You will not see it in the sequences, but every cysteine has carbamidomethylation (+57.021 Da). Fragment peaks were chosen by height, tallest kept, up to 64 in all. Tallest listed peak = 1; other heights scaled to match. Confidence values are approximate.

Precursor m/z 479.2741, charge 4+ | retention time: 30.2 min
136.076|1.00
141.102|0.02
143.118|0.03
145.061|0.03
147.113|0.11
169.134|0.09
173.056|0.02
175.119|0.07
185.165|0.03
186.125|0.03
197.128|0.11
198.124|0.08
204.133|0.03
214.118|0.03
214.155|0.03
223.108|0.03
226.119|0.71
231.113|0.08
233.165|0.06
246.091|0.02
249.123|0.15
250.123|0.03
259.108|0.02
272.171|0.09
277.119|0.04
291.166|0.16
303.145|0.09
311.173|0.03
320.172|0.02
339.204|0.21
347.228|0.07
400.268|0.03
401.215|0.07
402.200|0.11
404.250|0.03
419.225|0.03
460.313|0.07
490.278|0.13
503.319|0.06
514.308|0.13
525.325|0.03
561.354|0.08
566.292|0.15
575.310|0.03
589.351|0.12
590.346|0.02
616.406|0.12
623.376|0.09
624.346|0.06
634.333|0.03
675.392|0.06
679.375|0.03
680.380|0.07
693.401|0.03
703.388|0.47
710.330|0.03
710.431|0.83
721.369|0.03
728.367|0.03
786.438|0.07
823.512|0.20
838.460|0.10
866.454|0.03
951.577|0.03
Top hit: YRLGVNYPQIPVNKPR - 99%
Modified residues: none | Chemical formula: C88H140N26O22 | Error: +2.0 ppm | Intensity explained: 69% | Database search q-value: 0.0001
Peak identities:
136.076	Imm-Y
169.134	internal PV-CO
175.119	y1
186.125	internal VN-CO
197.128	internal PV
198.124	internal PQ-CO
214.118	internal VN
226.119	internal PQ
272.171	y2
303.145	b2-NH3
311.173	internal PVN
320.172	b2
339.204	internal PQI
400.268	y3
490.278	b4
514.308	y4
561.354	a5
589.351	b5
675.392	a6
693.401	y6-NH3
703.388	b6
710.431	y6
823.512	y7
838.460	a7
866.454	b7
951.577	y8

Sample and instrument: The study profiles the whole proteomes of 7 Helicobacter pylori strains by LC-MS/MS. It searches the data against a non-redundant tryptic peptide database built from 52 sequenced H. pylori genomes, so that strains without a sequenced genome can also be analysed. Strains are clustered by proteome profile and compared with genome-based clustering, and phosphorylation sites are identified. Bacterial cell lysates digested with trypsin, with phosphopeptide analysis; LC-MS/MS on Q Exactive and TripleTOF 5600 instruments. Sample conditions: organism: Helicobacter pylori. The digestion used trypsin.